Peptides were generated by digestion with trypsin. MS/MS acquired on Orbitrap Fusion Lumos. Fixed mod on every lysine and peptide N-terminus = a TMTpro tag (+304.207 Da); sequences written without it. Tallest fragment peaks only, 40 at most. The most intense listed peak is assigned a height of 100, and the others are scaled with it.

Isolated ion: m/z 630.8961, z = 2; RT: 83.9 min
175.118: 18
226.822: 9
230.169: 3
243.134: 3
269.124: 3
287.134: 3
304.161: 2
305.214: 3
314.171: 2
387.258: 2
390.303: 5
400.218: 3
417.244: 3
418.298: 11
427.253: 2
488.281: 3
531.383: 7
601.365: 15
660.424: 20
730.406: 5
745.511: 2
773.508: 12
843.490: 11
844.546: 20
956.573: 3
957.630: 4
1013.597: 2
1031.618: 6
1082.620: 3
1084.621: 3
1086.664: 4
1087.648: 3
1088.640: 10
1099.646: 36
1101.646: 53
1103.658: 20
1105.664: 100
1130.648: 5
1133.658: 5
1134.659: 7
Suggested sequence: LIELALER [0.99]
Modified residues: only the fixed ones
Elemental formula: C51[13C]7H102N12[15N]2O16
Precursor mass error: +0.2 ppm
Matched intensity: 36%
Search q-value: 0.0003
Precursor neutral mass: 1259.778 Da
Order not shown by the fragments: none
Fragment annotation: y1+ (175.118), y2-NH3+ (287.134), y2+ (304.161), cleaved tag (305.214), ELA internal (314.171), a1+ (390.303), y3-NH3+ (400.218), y3+ (417.244), b1+ (418.298), IELA internal (427.253), y4+ (488.281), b2+ (531.383), y5+ (601.365), b3+ (660.424), y6+ (730.406), a4+ (745.511), b4+ (773.508), y7+ (843.490), b5+ (844.546), b6+ (957.630), b7+ (1086.664)